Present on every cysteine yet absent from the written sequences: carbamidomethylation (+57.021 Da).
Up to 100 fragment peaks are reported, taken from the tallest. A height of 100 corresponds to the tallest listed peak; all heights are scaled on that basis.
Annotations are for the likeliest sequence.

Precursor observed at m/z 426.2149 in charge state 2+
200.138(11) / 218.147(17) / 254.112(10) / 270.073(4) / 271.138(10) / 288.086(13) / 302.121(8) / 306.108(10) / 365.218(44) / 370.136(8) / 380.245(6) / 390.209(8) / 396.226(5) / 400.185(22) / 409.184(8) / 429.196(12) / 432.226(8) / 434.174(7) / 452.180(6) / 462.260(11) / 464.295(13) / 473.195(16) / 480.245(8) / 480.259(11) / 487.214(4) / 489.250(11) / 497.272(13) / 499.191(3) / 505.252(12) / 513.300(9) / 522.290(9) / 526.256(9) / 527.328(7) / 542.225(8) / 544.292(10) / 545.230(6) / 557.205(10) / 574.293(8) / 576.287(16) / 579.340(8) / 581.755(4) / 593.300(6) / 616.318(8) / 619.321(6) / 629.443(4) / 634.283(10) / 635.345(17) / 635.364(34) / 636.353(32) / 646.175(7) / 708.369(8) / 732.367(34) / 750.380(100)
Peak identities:
218.147	y(2) +AK
365.218	y(3) +F
464.295	y(4) +V
635.345	y(6) +GN
750.380	y(7) +D
487.214	b(5)
634.283	b(6) +F
200.138	y(2)-H2O
732.367	y(7)-H2O
370.136	b(4)-H2O
271.138	int GNV
432.226	int NVFA
Rank 1: TDGNVFAK
Chance of being right: 98%
Competing matches: nothing close
Mods: none
Formula: C37H58N10O13
Explained intensity: 40%
Cleavages seen: 5 of 7
Protein: Iron complex outermembrane recepter protein (SAMN05444388_101342, A0A1M5GBK5)
Protein positions: 424-431
Protein's organism: Flavobacterium johnsoniae
Precursor neutral mass: 850.415 Da
Order taken from the database: G3-N4, A7-K8

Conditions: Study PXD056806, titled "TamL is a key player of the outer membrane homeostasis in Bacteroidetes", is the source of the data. The sample was sourced from Flavobacterium johnsoniae. Sample details: medium: CYE medium. Proteolysis was carried out with trypsin. Run on timsTOF Pro.